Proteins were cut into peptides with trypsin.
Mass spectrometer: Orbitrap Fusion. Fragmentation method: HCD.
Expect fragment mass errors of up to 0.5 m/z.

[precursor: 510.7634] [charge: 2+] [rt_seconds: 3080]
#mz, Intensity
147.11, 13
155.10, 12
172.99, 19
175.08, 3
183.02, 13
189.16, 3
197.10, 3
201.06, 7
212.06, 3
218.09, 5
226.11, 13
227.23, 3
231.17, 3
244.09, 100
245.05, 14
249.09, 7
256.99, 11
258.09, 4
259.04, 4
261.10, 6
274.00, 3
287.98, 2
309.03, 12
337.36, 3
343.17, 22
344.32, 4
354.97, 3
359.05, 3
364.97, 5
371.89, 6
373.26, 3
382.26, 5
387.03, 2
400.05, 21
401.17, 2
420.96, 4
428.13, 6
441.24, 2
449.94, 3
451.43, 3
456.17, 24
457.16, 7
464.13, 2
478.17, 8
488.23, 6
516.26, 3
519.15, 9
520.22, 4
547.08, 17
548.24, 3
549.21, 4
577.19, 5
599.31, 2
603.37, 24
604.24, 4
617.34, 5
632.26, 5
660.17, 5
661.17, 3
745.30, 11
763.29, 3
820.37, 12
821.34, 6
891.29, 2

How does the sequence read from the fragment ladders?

Neutral mass 1019.512 Da (precursor m/z 510.7634, 2+).

Starting from water plus a proton (19.018), the y series reads from the C-terminus:
y1 147.11: +128.09 = K/Q
y2 244.09: +96.98 = P
y3 343.17: +99.08 = V
y4 456.17: +113.00 = L/I
y5 603.37: +147.20 = F
y6 763.29: +159.92 = C(+57.02)
y7 820.37: +57.08 = G
Delta mass, final y ion to intact peptide (MH+): 200.15 = maybe A + E, or L/I + S, or T + V; order not shown

b ions, from the N-terminus, starting at a proton (1.007):
b2 201.06: +200.05 = maybe A + E, or L/I + S, or T + V; order not shown
b3 258.09: +57.03 = G

Sequence with mass gaps: <200.05>GC(+57.02)FLVP(K/Q). Mass does not tell L from I, so L stands for either.

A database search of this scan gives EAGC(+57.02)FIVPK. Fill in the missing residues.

The gap of 200.05 is EA, calculated 200.080.
The whole peptide comes to 1019.511 Da, against 1019.512 measured.

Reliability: 0.99
Peak annotations: y1 = 147.11 | a2 = 172.99 | b2-H2O = 183.02 | b2 = 201.06 | y2-H2O = 226.11 | y2 = 244.09 | b3 = 258.09 | y3 = 343.17 | b4-H2O = 400.05 | b4-H2O isotope = 401.17 | y4 = 456.17 | y4 isotope = 457.16 | b5-H2O = 547.08 | b5-H2O isotope = 548.24 | y5 = 603.37 | y5 isotope = 604.24 | b6-H2O = 660.17 | b6-H2O isotope = 661.17 | y6-H2O = 745.30 | y6 = 763.29 | y7 = 820.37 | y7 isotope = 821.34